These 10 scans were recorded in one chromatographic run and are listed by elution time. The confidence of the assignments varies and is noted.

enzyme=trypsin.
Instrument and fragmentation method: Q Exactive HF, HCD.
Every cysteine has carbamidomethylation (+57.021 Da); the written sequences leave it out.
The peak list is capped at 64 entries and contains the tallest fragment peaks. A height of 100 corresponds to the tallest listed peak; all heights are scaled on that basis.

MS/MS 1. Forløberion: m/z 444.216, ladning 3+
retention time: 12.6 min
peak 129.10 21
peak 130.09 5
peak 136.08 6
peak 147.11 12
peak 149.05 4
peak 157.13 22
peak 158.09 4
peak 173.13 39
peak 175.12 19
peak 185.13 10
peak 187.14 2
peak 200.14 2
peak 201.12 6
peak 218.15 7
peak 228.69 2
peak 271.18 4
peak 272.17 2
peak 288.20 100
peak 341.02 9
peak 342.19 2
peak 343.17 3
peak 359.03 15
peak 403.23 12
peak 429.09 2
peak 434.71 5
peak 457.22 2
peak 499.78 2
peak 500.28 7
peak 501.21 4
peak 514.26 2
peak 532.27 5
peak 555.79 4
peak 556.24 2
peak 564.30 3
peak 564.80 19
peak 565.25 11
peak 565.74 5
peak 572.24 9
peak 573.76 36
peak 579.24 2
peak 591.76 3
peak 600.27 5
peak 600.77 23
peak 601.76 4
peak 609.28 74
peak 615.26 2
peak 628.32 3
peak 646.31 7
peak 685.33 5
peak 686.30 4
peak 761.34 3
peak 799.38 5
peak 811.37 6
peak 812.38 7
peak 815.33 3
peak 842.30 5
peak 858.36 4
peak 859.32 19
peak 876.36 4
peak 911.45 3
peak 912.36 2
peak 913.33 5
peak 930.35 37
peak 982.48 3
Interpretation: LANRDDNEDLR
Assignment confidence: high
Alternative assignments: none close
PTMs: none
Order not shown by the fragments: N3-R4
Fragment matches:
175.12  y_1
288.20  y_2
403.23  y_3
532.27  y_4
646.31  y_5
761.34  y_6
876.36  y_7
573.76  y_9^2
609.28  y_10^2
185.13  b_2
685.33  b_6
343.17  b_6^2
799.38  b_7
158.09  y_1-NH3
514.26  y_4-H2O
858.36  y_7-H2O
565.25  y_9-NH3^2
600.27  y_10-H2O^2
600.77  y_10-NH3^2
157.13  a_2
271.18  a_3
342.19  ANR internal
457.22  ANRD internal
501.21  NRDD internal

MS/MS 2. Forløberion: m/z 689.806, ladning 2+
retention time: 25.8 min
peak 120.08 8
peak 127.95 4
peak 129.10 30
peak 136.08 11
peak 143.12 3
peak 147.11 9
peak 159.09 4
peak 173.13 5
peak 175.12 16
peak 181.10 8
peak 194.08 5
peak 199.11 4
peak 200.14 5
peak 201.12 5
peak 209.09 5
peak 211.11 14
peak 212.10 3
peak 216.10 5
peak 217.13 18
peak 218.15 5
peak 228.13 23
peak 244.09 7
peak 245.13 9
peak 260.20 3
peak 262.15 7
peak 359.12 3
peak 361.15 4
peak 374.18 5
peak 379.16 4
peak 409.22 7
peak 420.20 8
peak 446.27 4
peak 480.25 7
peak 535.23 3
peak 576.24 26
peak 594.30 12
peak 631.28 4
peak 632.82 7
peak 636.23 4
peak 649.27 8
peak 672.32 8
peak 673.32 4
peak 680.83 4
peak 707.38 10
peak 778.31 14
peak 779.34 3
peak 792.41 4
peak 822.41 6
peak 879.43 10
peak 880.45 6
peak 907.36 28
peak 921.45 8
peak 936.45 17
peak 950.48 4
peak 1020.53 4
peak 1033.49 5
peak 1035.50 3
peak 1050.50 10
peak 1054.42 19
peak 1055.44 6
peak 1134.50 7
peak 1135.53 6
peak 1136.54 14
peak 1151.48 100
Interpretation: VQPFEENDMNR
Assignment confidence: high
Alternative assignments: none close
PTMs: none
Order not shown by the fragments: V1-Q2, M9-N10
Fragment matches:
175.12  y_1
420.20  y_3
535.23  y_4
649.27  y_5
778.31  y_6
907.36  y_7
1054.42  y_8
1151.48  y_9
576.24  y_9^2
228.13  b_2
631.28  y_10-H2O^2
211.11  b_2-NH3
200.14  a_2
216.10  EN-CO internal
217.13  PF-CO internal
244.09  EN internal
245.13  PF internal
120.08  imm F

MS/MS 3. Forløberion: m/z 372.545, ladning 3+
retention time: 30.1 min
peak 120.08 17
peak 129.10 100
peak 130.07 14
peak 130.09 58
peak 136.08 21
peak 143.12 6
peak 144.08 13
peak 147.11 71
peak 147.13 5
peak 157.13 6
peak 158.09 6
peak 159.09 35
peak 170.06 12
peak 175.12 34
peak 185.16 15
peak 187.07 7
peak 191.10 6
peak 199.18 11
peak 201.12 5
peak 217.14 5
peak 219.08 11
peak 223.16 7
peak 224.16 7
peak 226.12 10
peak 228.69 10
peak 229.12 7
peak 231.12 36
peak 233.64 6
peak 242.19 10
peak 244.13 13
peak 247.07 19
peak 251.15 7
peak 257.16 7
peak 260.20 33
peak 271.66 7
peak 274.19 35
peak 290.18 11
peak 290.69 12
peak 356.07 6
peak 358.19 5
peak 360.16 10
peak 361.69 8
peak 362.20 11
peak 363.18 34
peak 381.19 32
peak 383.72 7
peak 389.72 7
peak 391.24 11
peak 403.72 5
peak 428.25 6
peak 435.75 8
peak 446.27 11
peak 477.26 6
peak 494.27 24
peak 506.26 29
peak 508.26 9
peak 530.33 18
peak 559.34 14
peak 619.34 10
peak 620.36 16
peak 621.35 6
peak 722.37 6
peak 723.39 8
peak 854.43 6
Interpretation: DKHIIDMLK picked at isotope +3
Assignment confidence: high
Alternative assignments: none close
PTMs: none
Order not shown by the fragments: D1-K2
Fragment matches:
147.11  y_1
260.20  y_2
391.24  y_3
506.26  y_4
619.34  y_5
244.13  b_2
381.19  b_3
191.10  b_3^2
494.27  b_4
722.37  b_6
361.69  b_6^2
129.10  y_1-H2O
130.09  y_1-NH3
242.19  y_2-H2O
226.12  b_2-H2O
363.18  b_3-H2O
360.16  IDM internal
362.20  b_6^2 isotope

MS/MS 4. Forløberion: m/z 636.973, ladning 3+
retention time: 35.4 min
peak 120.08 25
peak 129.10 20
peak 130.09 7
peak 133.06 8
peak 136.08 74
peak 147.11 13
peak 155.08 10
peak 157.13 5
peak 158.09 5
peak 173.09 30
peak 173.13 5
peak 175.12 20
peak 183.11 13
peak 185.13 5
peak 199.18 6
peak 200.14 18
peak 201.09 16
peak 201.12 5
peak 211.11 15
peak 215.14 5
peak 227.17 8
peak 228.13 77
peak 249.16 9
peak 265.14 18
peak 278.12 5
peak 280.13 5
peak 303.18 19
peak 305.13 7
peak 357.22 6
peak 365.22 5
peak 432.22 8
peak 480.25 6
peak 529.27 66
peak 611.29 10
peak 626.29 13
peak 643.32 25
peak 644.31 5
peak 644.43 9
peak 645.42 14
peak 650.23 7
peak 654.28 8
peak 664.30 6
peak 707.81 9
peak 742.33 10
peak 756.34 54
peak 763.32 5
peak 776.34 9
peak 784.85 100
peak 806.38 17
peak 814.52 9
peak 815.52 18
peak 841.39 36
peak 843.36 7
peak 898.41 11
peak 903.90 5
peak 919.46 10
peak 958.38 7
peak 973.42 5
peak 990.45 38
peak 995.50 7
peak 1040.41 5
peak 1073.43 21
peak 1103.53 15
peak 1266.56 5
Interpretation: LNIGPSSSPDIYNPEAGR with a sodium ion in place of a proton (+21.982 Da); the site is not settled
Assignment confidence: fairly high
Alternative assignments: none close
Fragment matches:
175.12  y_1
303.18  y_3
432.22  y_4
529.27  y_5
265.14  y_5^2
643.32  y_6
806.38  y_7
919.46  y_8
664.30  y_12^2
707.81  y_13^2
756.34  y_14^2
784.85  y_15^2
841.39  y_16^2
898.41  y_17^2
228.13  b_2
990.45  b_10
1103.53  b_11
158.09  y_1-NH3
626.29  y_6-NH3
776.34  y_15-NH3^2
211.11  b_2-NH3
973.42  b_10-NH3
200.14  a_2
155.08  GP internal
173.09  EA-CO internal
201.09  EA internal
278.12  YN internal
136.08  imm Y

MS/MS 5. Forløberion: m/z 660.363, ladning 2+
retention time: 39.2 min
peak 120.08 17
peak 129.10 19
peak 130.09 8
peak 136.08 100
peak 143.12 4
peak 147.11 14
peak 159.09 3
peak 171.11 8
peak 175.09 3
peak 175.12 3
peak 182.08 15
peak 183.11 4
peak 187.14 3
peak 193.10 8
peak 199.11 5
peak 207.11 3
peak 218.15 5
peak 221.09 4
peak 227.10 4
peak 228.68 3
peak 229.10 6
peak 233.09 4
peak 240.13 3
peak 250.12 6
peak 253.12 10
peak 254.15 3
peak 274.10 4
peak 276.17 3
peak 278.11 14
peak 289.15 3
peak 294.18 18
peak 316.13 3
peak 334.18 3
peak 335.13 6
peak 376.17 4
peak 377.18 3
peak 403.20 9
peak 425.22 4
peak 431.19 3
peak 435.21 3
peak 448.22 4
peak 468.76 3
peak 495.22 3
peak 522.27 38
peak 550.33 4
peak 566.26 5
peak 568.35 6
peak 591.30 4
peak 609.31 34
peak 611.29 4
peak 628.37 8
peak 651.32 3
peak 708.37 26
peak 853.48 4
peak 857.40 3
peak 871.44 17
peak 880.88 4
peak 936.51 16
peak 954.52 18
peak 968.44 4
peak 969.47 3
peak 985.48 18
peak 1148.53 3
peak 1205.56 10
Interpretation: GDTIKLPAGTIAY
Assignment confidence: high
Alternative assignments: none close
PTMs: none
Order not shown by the fragments: G1-T3, I4-L6, P7-G9
Fragment matches:
182.08  y_1
253.12  y_2
274.10  b_3
628.37  b_6
853.48  b_9
954.52  b_10
936.51  b_10-H2O
468.76  b_10-H2O^2
136.08  imm Y

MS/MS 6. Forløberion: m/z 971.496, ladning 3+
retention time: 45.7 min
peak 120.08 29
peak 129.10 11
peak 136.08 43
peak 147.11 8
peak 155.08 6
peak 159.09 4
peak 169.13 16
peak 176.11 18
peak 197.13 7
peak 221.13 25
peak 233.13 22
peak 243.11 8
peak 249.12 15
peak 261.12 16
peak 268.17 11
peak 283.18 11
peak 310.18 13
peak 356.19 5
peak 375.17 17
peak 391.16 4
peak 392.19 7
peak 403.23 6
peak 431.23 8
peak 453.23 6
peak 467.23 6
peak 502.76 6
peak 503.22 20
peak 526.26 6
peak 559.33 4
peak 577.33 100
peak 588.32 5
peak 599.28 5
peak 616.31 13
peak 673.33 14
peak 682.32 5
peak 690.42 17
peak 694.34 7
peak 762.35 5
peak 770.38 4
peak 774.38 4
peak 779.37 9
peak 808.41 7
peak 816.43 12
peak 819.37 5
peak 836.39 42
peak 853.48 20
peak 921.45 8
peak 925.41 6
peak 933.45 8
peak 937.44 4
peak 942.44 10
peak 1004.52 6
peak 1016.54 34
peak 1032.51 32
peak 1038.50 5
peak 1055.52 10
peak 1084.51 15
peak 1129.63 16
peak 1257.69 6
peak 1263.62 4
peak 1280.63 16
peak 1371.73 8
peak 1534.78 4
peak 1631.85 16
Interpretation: FTPGKNEFYPVPYNQLYYIPGLYK picked at isotope +1
Assignment confidence: high
Alternative assignments: none close
PTMs: none
Order not shown by the fragments: F1-T2, P3-E7, P10-V11, P12-Y13, P20-L22
Fragment matches:
147.11  y_1
310.18  y_2
577.33  y_5
690.42  y_6
853.48  y_7
1016.54  y_8
1129.63  y_9
1257.69  y_10
1371.73  y_11
1631.85  y_13
816.43  y_13^2
249.12  b_2
774.38  b_7
921.45  b_8
1084.51  b_9
1280.63  b_11
129.10  y_1-H2O
221.13  a_2
155.08  PG internal
169.13  PV-CO internal
197.13  PV internal
233.13  YP-CO internal
243.11  NQ internal
261.12  YP internal
268.17  IPG internal
283.18  PGK internal
356.19  NQL internal
375.17  PYN internal
391.16  NEF internal
431.23  YIPG internal
503.22  PYNQ internal
526.26  PGKNE internal
616.31  PYNQL internal
673.33  PGKNEF internal
779.37  PYNQLY internal
120.08  imm F
136.08  imm Y

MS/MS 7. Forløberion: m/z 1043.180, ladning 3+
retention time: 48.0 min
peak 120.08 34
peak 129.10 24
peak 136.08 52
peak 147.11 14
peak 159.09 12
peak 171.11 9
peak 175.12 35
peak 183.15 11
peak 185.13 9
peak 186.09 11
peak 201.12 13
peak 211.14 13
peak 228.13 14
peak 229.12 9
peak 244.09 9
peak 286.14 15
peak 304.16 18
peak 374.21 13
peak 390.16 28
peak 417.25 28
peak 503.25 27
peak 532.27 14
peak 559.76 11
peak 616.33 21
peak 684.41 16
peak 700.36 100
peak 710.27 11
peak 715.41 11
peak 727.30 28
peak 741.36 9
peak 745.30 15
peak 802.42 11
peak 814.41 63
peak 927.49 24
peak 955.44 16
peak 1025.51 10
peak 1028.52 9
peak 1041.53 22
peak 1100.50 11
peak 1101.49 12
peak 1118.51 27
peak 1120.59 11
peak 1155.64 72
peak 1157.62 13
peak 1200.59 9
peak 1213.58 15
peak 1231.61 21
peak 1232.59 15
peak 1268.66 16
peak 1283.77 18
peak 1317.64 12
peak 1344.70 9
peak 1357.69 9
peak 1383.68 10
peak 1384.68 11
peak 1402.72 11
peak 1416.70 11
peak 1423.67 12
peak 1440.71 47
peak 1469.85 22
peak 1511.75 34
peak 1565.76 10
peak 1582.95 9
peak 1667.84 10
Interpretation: GAGTN[Deamidated]GNTAPLYIIDGVAGDINNLNPADIER picked at isotope +1
Assignment confidence: medium
Alternative assignments: GAGTNGN[Deamidated]TAPLYIIDGVAGDINNLNPADIER picked at isotope +1 (very low)
Fragment matches (best match):
175.12  y_1
304.16  y_2
417.25  y_3
532.27  y_4
700.36  y_6
814.41  y_7
927.49  y_8
1041.53  y_9
1268.66  y_11
1383.68  y_12
1440.71  y_13
1511.75  y_14
1667.84  y_16
186.09  b_3
745.30  b_9
955.44  b_11
1118.51  b_12
1423.67  y_13-NH3
727.30  b_9-H2O
1100.50  b_12-H2O
1101.49  b_12-NH3
1213.58  b_13-H2O
171.11  VA internal
183.15  PL-CO internal
201.12  ID-CO internal
211.14  PL internal
228.13  IN internal
229.12  ID internal
244.09  AGD internal
286.14  IDG internal
374.21  PLY internal
136.08  imm Y
1384.68  y_12 isotope

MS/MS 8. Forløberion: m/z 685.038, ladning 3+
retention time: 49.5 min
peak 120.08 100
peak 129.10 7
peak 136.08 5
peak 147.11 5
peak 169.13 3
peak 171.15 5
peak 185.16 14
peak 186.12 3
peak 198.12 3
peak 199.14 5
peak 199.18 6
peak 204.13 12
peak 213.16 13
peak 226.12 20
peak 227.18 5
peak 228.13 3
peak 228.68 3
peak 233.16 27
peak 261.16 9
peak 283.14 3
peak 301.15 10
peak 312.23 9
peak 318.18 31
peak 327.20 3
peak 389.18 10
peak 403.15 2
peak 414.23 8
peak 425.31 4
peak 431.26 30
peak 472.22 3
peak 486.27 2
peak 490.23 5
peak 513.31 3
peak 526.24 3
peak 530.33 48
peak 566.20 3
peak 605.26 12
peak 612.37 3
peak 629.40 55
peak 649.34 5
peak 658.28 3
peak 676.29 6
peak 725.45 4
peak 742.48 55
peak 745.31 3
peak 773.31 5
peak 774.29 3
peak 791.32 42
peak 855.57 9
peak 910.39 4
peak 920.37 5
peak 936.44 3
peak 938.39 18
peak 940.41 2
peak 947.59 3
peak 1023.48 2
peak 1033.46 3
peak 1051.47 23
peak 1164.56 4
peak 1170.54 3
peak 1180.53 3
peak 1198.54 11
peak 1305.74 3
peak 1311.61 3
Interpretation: FLPQYTDADFILVVLNGK
Assignment confidence: high
Alternative assignments: none close
PTMs: none
Order not shown by the fragments: F1-L2, P3-Q4, T6-A8
Fragment matches:
147.11  y_1
204.13  y_2
318.18  y_3
431.26  y_4
530.33  y_5
629.40  y_6
742.48  y_7
855.57  y_8
261.16  b_2
486.27  b_4
649.34  b_5
936.44  b_8
1051.47  b_9
1198.54  b_10
1311.61  b_11
129.10  y_1-H2O
186.12  y_2-H2O
301.15  y_3-NH3
414.23  y_4-NH3
612.37  y_6-NH3
725.45  y_7-NH3
1033.46  b_9-H2O
1180.53  b_10-H2O
233.16  a_2
1023.48  a_9
1170.54  a_10
171.15  VV-CO internal
185.16  LV-CO internal
198.12  PQ-CO internal
199.14  VV internal
199.18  IL-CO internal
213.16  LV internal
226.12  PQ internal
227.18  IL internal
228.13  LN internal
312.23  LVV internal
327.20  VLN internal
389.18  PQY internal
403.15  TDAD internal
425.31  ILVV internal
490.23  PQYT internal
605.26  PQYTD internal
120.08  imm F
136.08  imm Y

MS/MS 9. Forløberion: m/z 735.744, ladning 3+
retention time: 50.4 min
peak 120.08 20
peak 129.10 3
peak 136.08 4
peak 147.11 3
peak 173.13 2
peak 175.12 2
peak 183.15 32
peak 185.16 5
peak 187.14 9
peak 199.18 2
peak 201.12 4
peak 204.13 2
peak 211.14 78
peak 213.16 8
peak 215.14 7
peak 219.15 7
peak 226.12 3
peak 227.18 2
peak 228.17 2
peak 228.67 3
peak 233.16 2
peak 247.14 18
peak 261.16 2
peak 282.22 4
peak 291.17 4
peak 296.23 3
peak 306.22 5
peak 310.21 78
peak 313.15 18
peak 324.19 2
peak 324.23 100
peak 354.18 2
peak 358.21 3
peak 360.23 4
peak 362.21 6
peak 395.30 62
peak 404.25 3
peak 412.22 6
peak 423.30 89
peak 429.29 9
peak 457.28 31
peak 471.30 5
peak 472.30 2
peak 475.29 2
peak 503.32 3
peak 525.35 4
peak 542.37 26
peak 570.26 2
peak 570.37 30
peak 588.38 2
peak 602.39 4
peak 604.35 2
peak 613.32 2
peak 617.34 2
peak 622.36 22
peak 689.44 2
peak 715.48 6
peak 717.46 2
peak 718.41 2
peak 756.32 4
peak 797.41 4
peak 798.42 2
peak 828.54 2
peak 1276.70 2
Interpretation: TIFLPQQTDADFILVVLSGK
Assignment confidence: fairly high
Alternative assignments: none close
PTMs: none
Order not shown by the fragments: T1-I2, P5-T8, D9-F12
Fragment matches:
147.11  y_1
204.13  y_2
291.17  y_3
404.25  y_4
503.32  y_5
602.39  y_6
715.48  y_7
828.54  y_8
1276.70  y_12
215.14  b_2
362.21  b_3
475.29  b_4
129.10  y_1-H2O
457.28  b_4-H2O
187.14  a_2
120.08  imm F

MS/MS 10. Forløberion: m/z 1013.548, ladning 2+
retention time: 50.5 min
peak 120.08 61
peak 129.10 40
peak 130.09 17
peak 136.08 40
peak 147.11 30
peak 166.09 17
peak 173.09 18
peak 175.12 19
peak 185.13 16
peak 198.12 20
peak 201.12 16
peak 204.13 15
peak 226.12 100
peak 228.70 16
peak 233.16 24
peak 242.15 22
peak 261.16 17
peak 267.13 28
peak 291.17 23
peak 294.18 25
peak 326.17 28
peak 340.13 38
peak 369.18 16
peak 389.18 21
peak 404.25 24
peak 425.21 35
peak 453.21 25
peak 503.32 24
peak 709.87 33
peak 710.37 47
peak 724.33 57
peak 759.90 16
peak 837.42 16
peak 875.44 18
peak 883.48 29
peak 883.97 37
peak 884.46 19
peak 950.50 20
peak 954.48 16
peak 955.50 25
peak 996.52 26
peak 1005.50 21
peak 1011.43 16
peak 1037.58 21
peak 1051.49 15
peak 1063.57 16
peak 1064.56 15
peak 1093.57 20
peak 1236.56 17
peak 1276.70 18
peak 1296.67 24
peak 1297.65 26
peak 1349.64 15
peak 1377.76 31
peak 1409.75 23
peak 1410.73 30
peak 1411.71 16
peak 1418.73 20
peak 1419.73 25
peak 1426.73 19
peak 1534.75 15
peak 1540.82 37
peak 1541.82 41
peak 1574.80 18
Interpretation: FLPQYTDADFILVVLSGK
Assignment confidence: high
Alternative assignments: none close
PTMs: none
Order not shown by the fragments: F1-L2, P3-Q4, D7-D9, F10-V13
Fragment matches:
147.11  y_1
204.13  y_2
291.17  y_3
404.25  y_4
503.32  y_5
1276.70  y_12
1377.76  y_13
1540.82  y_14
883.48  y_16^2
261.16  b_2
1051.49  b_9
129.10  y_1-H2O
130.09  y_1-NH3
233.16  a_2
389.18  PQY internal
120.08  imm F
136.08  imm Y
883.97  y_16^2 isotope
1541.82  y_14 isotope